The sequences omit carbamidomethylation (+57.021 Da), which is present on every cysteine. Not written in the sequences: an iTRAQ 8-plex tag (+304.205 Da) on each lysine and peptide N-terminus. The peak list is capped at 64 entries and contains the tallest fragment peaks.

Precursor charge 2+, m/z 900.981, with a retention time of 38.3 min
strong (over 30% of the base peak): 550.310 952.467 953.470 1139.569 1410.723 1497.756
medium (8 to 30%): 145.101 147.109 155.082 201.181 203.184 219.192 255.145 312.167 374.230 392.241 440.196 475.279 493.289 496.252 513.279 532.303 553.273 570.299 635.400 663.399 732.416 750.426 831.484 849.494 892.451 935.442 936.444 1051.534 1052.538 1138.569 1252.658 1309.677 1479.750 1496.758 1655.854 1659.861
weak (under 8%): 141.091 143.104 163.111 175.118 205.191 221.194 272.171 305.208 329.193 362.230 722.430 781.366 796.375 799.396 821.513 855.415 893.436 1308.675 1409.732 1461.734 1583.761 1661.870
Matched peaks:
mz,ion
175.118,y(1)+ +R
272.171,y(2)+ +P
329.193,y(3)+ +G
513.279,y(5)+ +PS
570.299,y(6)+ +G
855.415,y(9)+ +GPM
952.467,y(10)+ +P
1051.534,y(11)+ +V
1138.569,y(12)+ +S
1308.675,y(14)+ +GI
1409.732,y(15)+ +T
392.241,b(1)+ +S
493.289,b(2)+ +T
550.310,b(3)+ +G
663.399,b(4)+ +I
750.426,b(5)+ +S
849.494,b(6)+ +V
255.145,y(2)-NH3+
312.167,y(3)-NH3+
496.252,y(5)-NH3+
553.273,y(6)-NH3+
781.366,y(8)-NH3+
935.442,y(10)-NH3+
475.279,b(2)-H2O+
532.303,b(3)-H2O+
732.416,b(5)-H2O+
831.484,b(6)-H2O+
635.400,a(4)+
722.430,a(5)+
440.196,int PGPMG
936.444,y(10)-NH3+ isotope
Rank 1: STGISVPGPMGPSGPR - secure
Molecular formula: C70[13C]7H129N22[15N]O24S; Monoisotopic mass: 1799.9507 Da; Bonds covered: 12 of 15; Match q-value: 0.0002; Stretches of unproven order: G8-M10, P12-S13

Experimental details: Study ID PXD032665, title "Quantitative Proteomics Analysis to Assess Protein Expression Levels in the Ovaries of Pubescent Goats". Sample source (organism): Capra hircus. Protein digestion was performed with trypsin. The instrument in this experiment was Q Exactive HF.